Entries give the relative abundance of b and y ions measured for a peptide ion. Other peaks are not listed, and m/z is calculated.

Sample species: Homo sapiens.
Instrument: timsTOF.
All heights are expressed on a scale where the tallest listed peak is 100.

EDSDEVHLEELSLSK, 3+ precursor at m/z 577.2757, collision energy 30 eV
699.8592 = 100% = y12 2+;
434.2609 = 93% = y4;
528.2902 = 82% = y9 2+;
577.8244 = 68% = y10 2+;
805.4302 = 61% = y7;
642.3457 = 52% = y11 2+;
1055.5731 = 45% = y9;
743.3752 = 41% = y13 2+;
676.3876 = 40% = y6;
547.3450 = 38% = y5;
918.5142 = 36% = y8;
800.8887 = 26% = y14 2+

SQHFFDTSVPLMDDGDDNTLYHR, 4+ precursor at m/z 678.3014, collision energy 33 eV
525.2380 = 100% = b9 2+;
475.7038 = 98% = b8 2+;
603.2627 = 87% = y10 2+;
726.2964 = 82% = y12 2+;
831.3649 = 78% = y14 2+;
660.7762 = 75% = y11 2+;
974.9389 = 71% = y17 2+;
950.4003 = 65% = b8;
353.1568 = 62% = b3;
863.3682 = 61% = b7;
1451.5856 = 61% = y12;
839.3643 = 56% = b15 2+;
924.4150 = 56% = y16 2+;
312.1779 = 56% = y2;
1090.4912 = 56% = y9;
475.2412 = 52% = y3;
1033.4697 = 42% = y8;
588.3253 = 37% = y4;
782.8384 = 37% = y13 2+;
647.2936 = 33% = b5;
1118.4786 = 30% = b20 2+;
1049.4686 = 29% = b9;
762.3206 = 27% = b6;
918.4428 = 25% = y7;
1320.5450 = 24% = y11;
1032.4524 = 24% = y18 2+;
500.2252 = 23% = b4;
689.3729 = 21% = y5;
803.4159 = 20% = y6

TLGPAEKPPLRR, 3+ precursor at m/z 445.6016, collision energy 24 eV
532.3222 = 100% = y9 2+;
483.7958 = 86% = y8 2+;
560.8329 = 73% = y10 2+;
638.4097 = 60% = y5;
383.7560 = 59% = y6 2+;
766.5046 = 46% = y6;
617.3749 = 42% = y11 2+;
448.2773 = 34% = y7 2+;
319.7085 = 34% = y5 2+;
541.3569 = 27% = y4

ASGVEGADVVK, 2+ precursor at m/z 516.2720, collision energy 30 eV
717.3777 = 100% = y7;
588.3351 = 93% = y6;
315.1663 = 18% = b4;
816.4462 = 14% = y8;
460.2766 = 14% = y4;
246.1812 = 13% = y2;
531.3137 = 11% = y5;
216.0979 = 10% = b3;
444.2089 = 8% = b5;
960.4996 = 8% = y10;
873.4677 = 7% = y9;
501.2303 = 7% = b6;
345.2496 = 6% = y3;
572.2675 = 4% = b7;
885.4312 = 4% = b10;
786.3629 = 2% = b9;
687.2944 = 2% = b8

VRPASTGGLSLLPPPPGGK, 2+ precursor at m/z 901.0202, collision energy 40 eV
455.2613 = 100% = y5;
1249.7263 = 57% = b13;
552.3140 = 36% = y6;
1152.6736 = 35% = b12;
649.3668 = 19% = y7

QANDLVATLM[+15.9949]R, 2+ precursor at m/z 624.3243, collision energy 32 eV
706.3916 = 100% = y6;
542.2569 = 85% = b5;
607.3232 = 76% = y5;
435.2384 = 71% = y3;
536.2861 = 58% = y4;
1048.5455 = 51% = y9;
1119.5826 = 43% = y10;
934.5026 = 43% = y8;
819.4757 = 40% = y7

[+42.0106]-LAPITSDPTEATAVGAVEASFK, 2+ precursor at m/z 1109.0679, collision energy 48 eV
808.4199 = 100% = y8;
452.2504 = 60% = y4;
538.3235 = 54% = b5;
324.1918 = 52% = b3;
581.2930 = 46% = y5;
437.2758 = 44% = b4;
907.4883 = 42% = y9;
1537.7744 = 39% = b16;
227.1390 = 39% = b2;
1310.6475 = 36% = b13;
625.3555 = 34% = b6;
740.3825 = 32% = b7;
680.3614 = 31% = y6;
294.1812 = 29% = y2;
1592.7803 = 26% = y16;
751.3985 = 26% = y7;
1279.6528 = 25% = y13;
1067.5255 = 24% = b10;
1477.7533 = 23% = y15;
1079.5731 = 22% = y11;
938.4829 = 22% = b9;
381.2133 = 21% = y3;
1150.6102 = 21% = y12;
1138.5626 = 20% = b11;
978.5255 = 20% = y10

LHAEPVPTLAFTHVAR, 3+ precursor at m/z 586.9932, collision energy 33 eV
451.2299 = 100% = b4;
730.3995 = 96% = y6;
1112.6211 = 90% = y10;
801.4366 = 79% = y7;
647.3511 = 62% = b6;
457.7640 = 53% = y8 2+;
322.1874 = 50% = b3;
583.3311 = 49% = y5;
556.8142 = 47% = y10 2+;
241.6453 = 42% = y4 2+;
345.2245 = 42% = y3;
508.2878 = 40% = y9 2+;
914.5207 = 40% = y8;
654.8748 = 35% = y12 2+;
958.5356 = 35% = b9;
482.2834 = 35% = y4;
246.1561 = 27% = y2;
423.2294 = 27% = b8 2+;
744.4039 = 26% = b7;
823.4441 = 23% = y15 2+;
845.4516 = 22% = b8;
365.7034 = 19% = y6 2+;
757.4117 = 17% = b14 2+;
1211.6896 = 16% = y11;
1029.5728 = 16% = b10;
719.3961 = 16% = y13 2+;
251.1503 = 15% = b2;
548.2827 = 14% = b5;
1015.5684 = 13% = y9;
1308.7423 = 11% = y12

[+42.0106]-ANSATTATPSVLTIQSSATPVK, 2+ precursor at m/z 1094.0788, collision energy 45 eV
930.5255 = 100% = y9;
1427.8104 = 86% = y14;
817.4414 = 82% = y8;
659.2995 = 80% = b7;
760.3472 = 72% = b8;
343.2340 = 61% = y3;
487.2147 = 58% = b5;
689.3828 = 58% = y7;
588.2624 = 57% = b6;
1031.5731 = 55% = y10;
1330.7577 = 52% = y13;
1528.8582 = 50% = y15;
1144.6572 = 44% = y11